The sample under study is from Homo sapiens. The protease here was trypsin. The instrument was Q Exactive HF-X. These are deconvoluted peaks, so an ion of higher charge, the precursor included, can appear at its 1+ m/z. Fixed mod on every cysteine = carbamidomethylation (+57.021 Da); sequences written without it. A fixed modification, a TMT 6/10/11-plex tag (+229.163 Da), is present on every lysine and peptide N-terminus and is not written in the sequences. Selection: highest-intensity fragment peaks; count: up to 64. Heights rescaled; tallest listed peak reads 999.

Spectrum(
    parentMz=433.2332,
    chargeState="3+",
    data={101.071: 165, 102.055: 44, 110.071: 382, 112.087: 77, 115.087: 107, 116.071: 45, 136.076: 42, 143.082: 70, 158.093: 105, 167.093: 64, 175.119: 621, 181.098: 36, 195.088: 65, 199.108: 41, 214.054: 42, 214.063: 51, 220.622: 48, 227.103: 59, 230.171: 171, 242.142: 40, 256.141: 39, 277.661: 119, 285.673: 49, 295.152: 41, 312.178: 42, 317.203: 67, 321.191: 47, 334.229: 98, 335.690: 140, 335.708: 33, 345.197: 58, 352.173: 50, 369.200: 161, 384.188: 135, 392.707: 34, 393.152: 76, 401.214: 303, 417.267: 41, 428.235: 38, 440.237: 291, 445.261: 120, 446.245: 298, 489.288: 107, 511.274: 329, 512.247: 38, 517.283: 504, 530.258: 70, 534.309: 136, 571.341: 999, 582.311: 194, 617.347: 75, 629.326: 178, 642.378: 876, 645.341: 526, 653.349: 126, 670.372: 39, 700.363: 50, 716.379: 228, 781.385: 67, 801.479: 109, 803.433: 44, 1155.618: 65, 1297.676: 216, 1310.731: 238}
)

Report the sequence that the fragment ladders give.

A neutral mass of 1296.678 Da follows from the precursor at m/z 433.2332 with charge 3+.

Here is the y series, read from the C-terminus and starting from water plus a proton (19.018):
y1 175.119: +156.101 = R
y2 312.178: +137.059 = H
y3 369.200: +57.022 = G
y4 440.237: +71.037 = A
y5 511.274: +71.037 = A
y6 582.311: +71.037 = A
y7 653.349: +71.038 = A
Step from the last y ion to MH+: 644.34 = unidentified residues

b ladder (N-terminus first), start = proton (1.007):
b1 345.197: +344.190 = D with the terminal +229.16
b2 446.245: +101.048 = T
b3 517.283: +71.038 = A
b4 645.341: +128.058 = Q
b5 716.379: +71.038 = A

Peptide: DTAQAAAAGHR | calculated mass: 1296.674 Da.

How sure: 0.99
Fragment ions:
mz,ion
175.119,y1
312.178,y2
369.200,y3
440.237,y4
220.622,y4(2+)
511.274,y5
256.141,y5(2+)
582.311,y6
653.349,y7
345.197,b1
446.245,b2
517.283,b3
645.341,b4
716.379,b5
158.093,y1-17
295.152,y2-17
352.173,y3-17
428.235,b2-18
317.203,a1
489.288,a3
617.347,a4
1297.676,precursor
115.087,int AA-28
143.082,int AA
167.093,int GH-28
195.088,int GH
101.071,Q immonium
110.071,H immonium
112.087,R-17 immonium
230.171,whole tag